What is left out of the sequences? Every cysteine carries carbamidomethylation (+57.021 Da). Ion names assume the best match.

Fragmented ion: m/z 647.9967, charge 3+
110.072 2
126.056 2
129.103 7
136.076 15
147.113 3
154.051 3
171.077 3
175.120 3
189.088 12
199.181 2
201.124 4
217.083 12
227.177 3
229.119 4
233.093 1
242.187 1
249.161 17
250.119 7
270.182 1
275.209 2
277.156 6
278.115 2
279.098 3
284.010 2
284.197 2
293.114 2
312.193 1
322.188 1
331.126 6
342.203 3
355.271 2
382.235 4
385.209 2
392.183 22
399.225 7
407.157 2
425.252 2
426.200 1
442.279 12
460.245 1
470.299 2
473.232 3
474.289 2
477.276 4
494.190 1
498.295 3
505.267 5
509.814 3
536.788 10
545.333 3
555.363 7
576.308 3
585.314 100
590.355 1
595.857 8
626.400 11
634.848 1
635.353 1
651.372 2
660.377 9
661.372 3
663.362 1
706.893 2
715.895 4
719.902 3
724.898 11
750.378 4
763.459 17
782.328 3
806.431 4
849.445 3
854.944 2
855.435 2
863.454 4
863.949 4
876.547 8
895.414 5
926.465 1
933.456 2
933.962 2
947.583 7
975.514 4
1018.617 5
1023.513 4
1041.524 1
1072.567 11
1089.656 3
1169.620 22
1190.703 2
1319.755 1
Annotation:
175.120 → y(1) +R
442.279 → y(4) +PGL
555.363 → y(5) +L
626.400 → y(6) +A
763.459 → y(7) +H
382.235 → y(7)^2
876.547 → y(8) +L
947.583 → y(9) +A
1018.617 → y(10) +A
509.814 → y(10)^2
1089.656 → y(11) +A
545.333 → y(11)^2
1190.703 → y(12) +T
595.857 → y(12)^2
1319.755 → y(13) +E
660.377 → y(13)^2
724.898 → y(14)^2 +E
806.431 → y(15)^2 +Y
863.454 → y(16)^2 +N
217.083 → b(2) +SE
331.126 → b(3) +N
494.190 → b(4) +Y
425.252 → y(4)-NH3
651.372 → y(13)-H2O^2
715.895 → y(14)-H2O^2
854.944 → y(16)-NH3^2
189.088 → a(2)
322.188 → int ALH
407.157 → int ENY
110.072 → Imm-H
136.076 → Imm-Y
863.949 → y(16)^2 M+1
Candidates, best first:
1) SENYEETAAALHALPGLR	99%
Error: +4.7 ppm; Share of listed intensity explained: 37%; Bond coverage: 14 of 17; Species: Homo sapiens; Neutral mass: 1940.968 Da; Residues the ladder does not order: S1-E2, P15-L17

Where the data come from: The analysed material came from Homo sapiens. Fragmentation type: HCD.